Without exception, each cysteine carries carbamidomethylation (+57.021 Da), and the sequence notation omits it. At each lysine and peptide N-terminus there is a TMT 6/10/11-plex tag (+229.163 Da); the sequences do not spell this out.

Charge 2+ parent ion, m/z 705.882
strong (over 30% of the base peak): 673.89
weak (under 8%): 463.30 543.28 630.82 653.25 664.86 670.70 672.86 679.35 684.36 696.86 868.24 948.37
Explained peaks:
- parent-H2O 2+, 696.86
- y2, 463.30
- b3, 543.28
- b6, 948.37
Call: ALEEM[+15.9949]ESK
Confidence: fairly high
Modifications: oxidation on M5
Formula: C54[13C]8H105N11[15N]2O21S
Monoisotopic mass: 1409.7478 Da
Intensity explained: 9%
Backbone bonds with an ion: 2 of 7
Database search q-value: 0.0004
From protein: E3 ubiquitin-protein ligase RNF14 (Rnf14, Q9JI90)
Protein's organism: Mus musculus

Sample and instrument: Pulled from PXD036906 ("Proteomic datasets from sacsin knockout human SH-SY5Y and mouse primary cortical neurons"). The sample was prepared from Mus musculus. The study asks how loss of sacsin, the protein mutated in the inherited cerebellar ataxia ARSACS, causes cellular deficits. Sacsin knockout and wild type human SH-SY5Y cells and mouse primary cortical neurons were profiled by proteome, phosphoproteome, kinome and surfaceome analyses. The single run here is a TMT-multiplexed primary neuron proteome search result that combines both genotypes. Digestion of the proteins employed trypsin. Fragmentation was carried out by CID. Fragments were measured at unit resolution, so match them within 0.5 m/z.